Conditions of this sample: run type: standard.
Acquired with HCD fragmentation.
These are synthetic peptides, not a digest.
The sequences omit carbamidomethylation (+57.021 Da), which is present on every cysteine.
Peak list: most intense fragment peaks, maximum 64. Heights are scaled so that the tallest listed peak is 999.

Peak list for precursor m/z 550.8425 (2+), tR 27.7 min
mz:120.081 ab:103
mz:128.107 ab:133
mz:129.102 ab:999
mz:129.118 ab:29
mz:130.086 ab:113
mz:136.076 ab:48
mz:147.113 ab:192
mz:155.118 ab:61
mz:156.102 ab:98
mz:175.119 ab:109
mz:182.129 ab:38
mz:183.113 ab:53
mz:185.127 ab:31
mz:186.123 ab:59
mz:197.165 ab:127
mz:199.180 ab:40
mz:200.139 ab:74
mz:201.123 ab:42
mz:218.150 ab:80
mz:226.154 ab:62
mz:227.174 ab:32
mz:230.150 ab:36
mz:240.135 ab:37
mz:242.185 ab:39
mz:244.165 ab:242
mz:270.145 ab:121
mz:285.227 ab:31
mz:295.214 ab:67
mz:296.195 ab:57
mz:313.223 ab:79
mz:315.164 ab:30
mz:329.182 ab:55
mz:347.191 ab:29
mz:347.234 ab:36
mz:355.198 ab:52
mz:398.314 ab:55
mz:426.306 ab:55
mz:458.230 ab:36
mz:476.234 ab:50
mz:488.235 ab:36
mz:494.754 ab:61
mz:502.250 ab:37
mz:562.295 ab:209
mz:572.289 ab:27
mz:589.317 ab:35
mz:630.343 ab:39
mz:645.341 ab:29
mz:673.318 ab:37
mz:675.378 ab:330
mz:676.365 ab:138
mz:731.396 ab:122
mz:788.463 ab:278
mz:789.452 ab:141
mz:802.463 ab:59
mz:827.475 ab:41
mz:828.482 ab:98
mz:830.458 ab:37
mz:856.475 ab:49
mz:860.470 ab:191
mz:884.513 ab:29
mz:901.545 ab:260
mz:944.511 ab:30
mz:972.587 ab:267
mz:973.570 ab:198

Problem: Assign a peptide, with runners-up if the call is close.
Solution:
1. KALLLSNVSR (confidence 99%)

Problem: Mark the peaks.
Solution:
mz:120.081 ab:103 unknown
mz:128.107 ab:133 unknown
mz:129.102 ab:999 unknown
mz:129.118 ab:29 unknown
mz:130.086 ab:113 unknown
mz:136.076 ab:48 unknown
mz:147.113 ab:192 unknown
mz:155.118 ab:61 unknown
mz:156.102 ab:98 unknown
mz:175.119 ab:109 y1+
mz:182.129 ab:38 b2-H2O+
mz:183.113 ab:53 b2-NH3+
mz:185.127 ab:31 unknown
mz:186.123 ab:59 unknown
mz:197.165 ab:127 unknown
mz:199.180 ab:40 unknown
mz:200.139 ab:74 b2+
mz:201.123 ab:42 unknown
mz:218.150 ab:80 unknown
mz:226.154 ab:62 unknown
mz:227.174 ab:32 unknown
mz:230.150 ab:36 unknown
mz:240.135 ab:37 unknown
mz:242.185 ab:39 unknown
mz:244.165 ab:242 unknown
mz:270.145 ab:121 unknown
mz:285.227 ab:31 a3+
mz:295.214 ab:67 b3-H2O+
mz:296.195 ab:57 b3-NH3+
mz:313.223 ab:79 b3+
mz:315.164 ab:30 int. LSN
mz:329.182 ab:55 unknown
mz:347.191 ab:29 unknown
mz:347.234 ab:36 unknown
mz:355.198 ab:52 unknown
mz:398.314 ab:55 a4+
mz:426.306 ab:55 b4+
mz:458.230 ab:36 unknown
mz:476.234 ab:50 unknown
mz:488.235 ab:36 unknown
mz:494.754 ab:61 unknown
mz:502.250 ab:37 unknown
mz:562.295 ab:209 y5+
mz:572.289 ab:27 unknown
mz:589.317 ab:35 unknown
mz:630.343 ab:39 unknown
mz:645.341 ab:29 unknown
mz:673.318 ab:37 unknown
mz:675.378 ab:330 y6+
mz:676.365 ab:138 unknown
mz:731.396 ab:122 unknown
mz:788.463 ab:278 y7+
mz:789.452 ab:141 unknown
mz:802.463 ab:59 unknown
mz:827.475 ab:41 unknown
mz:828.482 ab:98 unknown
mz:830.458 ab:37 unknown
mz:856.475 ab:49 unknown
mz:860.470 ab:191 unknown
mz:884.513 ab:29 y8-NH3+
mz:901.545 ab:260 y8+
mz:944.511 ab:30 unknown
mz:972.587 ab:267 y9+
mz:973.570 ab:198 unknown

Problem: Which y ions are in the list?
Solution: y1, y5, y6, y7, y8 and y9.

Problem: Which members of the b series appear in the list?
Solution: b2, b3 and b4.

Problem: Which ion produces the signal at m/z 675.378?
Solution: The peak at m/z 675.378 is assigned to y6+, which represents the last 6 residues (LSNVSR), charge 1+.